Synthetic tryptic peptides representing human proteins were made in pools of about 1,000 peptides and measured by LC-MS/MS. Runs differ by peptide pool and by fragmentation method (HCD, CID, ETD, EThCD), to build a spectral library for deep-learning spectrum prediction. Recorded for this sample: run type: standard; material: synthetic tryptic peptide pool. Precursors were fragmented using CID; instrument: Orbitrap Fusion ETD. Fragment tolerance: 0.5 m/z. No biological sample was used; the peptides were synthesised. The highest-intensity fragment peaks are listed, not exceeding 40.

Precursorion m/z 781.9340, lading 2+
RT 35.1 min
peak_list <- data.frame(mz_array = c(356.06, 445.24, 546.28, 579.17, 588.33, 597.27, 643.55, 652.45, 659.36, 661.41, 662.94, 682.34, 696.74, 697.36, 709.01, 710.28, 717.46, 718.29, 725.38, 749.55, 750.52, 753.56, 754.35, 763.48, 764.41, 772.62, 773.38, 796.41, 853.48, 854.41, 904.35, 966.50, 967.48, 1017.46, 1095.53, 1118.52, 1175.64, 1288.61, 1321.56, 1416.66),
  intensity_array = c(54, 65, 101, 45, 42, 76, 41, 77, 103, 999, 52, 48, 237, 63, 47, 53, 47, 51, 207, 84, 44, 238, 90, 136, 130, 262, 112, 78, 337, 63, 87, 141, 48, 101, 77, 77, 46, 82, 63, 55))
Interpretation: GAIPEEIGHLTGLQK, near certain, 99%
PTMs: none | Monoisotopic mass: 1561.8464 Da | Explained intensity: 71% | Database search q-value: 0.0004 | Neutral mass: 1561.853 Da | Termini: one end was not made by the enzyme
Marked peaks:
ion	m/z
y4	445.24
y5	546.28
y6	659.36
y7	796.41
y8	853.48
y9	966.50
y10	1095.53
y12	1321.56
y12++	661.41
y14++	753.56
b6	597.27
b7	710.28
b9	904.35
b10	1017.46
b11	1118.52
b12	1175.64
b12++	588.33
b13	1288.61
b14	1416.66
y12-H2O++	652.45
b6-H2O	579.17
a7	682.34
precursor-H2O++	772.62
y8 isotope	854.41
y9 isotope	967.48